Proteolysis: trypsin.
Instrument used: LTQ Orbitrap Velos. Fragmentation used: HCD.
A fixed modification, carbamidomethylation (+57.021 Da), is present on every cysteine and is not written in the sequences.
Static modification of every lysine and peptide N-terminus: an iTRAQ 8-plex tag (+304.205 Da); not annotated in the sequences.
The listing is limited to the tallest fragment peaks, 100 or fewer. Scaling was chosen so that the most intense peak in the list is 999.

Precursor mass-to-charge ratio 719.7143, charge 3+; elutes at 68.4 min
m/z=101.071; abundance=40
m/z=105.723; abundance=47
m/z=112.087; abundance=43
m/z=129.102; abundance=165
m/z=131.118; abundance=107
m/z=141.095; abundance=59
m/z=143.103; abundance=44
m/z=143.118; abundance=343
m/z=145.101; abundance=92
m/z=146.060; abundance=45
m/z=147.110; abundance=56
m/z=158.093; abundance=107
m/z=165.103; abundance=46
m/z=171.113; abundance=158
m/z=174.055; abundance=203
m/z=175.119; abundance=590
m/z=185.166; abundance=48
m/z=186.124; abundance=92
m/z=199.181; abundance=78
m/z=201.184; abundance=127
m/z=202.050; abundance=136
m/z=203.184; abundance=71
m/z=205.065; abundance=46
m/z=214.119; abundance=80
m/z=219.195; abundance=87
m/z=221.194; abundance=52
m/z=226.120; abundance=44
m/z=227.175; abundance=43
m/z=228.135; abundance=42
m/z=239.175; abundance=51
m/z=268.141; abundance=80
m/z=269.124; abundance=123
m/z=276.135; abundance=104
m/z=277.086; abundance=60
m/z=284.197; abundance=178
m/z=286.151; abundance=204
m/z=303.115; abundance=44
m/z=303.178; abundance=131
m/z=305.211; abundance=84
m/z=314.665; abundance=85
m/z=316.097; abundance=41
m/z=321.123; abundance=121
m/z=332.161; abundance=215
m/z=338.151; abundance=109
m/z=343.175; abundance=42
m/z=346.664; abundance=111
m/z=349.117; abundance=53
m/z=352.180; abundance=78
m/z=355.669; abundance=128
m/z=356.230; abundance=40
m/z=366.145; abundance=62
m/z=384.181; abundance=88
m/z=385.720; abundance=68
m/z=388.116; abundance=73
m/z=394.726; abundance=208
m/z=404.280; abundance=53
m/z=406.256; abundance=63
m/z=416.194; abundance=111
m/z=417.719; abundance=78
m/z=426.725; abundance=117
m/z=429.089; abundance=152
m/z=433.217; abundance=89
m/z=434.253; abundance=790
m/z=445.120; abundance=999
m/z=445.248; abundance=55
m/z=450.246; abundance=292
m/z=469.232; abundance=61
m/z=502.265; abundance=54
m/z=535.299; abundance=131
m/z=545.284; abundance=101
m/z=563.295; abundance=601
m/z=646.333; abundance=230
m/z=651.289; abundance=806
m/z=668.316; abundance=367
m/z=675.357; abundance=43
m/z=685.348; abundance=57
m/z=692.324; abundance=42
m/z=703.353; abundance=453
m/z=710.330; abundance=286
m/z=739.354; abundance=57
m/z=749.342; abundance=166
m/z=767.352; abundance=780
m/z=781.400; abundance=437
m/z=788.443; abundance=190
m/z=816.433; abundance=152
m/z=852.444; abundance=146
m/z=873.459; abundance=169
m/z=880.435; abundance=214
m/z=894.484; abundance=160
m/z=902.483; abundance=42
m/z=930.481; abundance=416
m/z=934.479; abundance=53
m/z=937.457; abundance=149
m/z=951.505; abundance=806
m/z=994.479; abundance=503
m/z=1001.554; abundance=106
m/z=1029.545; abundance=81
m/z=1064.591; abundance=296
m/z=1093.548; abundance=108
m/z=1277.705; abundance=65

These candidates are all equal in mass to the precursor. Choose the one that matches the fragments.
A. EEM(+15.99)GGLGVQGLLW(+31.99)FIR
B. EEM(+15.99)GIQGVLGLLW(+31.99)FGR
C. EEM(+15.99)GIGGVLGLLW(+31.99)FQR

Answer: C, EEM(+15.99)GIGGVLGLLW(+31.99)FQR.

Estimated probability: 0.90
Ion assignments:
| m/z | ion |
|---|---|
| 651.289 | y4-NH3+ |
| 951.505 | y7+ |
| 434.253 | b1+ |
| 767.352 | b4+ |
| 563.295 | b2+ |
| 175.119 | y1+ |
| 994.479 | b7+ |
| 703.353 | b4-CH4SO+ |
| 781.400 | y5+ |
| 930.481 | b7-CH4SO+ |
| 668.316 | y4+ |
| 143.118 | int GI-CO |
| 1064.591 | y8+ |
| 450.246 | y3+ |
| 710.330 | b3+ |
| 646.333 | b3-CH4SO+ |
| 332.161 | int LW(+31.99) |
| 880.435 | b5+ |
| 286.151 | y2-NH3+ |
| 284.197 | int LGL |
| 873.459 | b6-CH4SO+ |
| 749.342 | b4-H2O+ |
| 894.484 | y6+ |
| 171.113 | int GI |
| 816.433 | b5-CH4SO+ |
| 937.457 | b6+ |
| 852.444 | a5+ |
| 535.299 | a2+ |
| 303.178 | y2+ |
| 338.151 | int W(+31.99)F-CO |
| 1093.548 | b8+ |
| 158.093 | y1-NH3+ |
| 276.135 | int FQ |
| 545.284 | b2-H2O+ |
| 433.217 | y3-NH3+ |
| 305.211 | intact tag |
| 1029.545 | b8-CH4SO+ |
| 214.119 | int GGV |
| 199.181 | int LL-CO |
| 1277.705 | y11+ |
| 406.256 | a1+ |
| 366.145 | int W(+31.99)F |
| 277.086 | int EM(+15.99) |
| 739.354 | a4+ |
| 445.248 | int LLW(+31.99) |
| 502.265 | int GLLW(+31.99) |
| 934.479 | y7-NH3+ |
| 205.065 | int M(+15.99)G |
| 112.087 | imm. R-NH3 |
| 227.175 | int LL |
| 692.324 | b3-H2O+ |
| 228.135 | int GIG |
| 101.071 | imm. Q |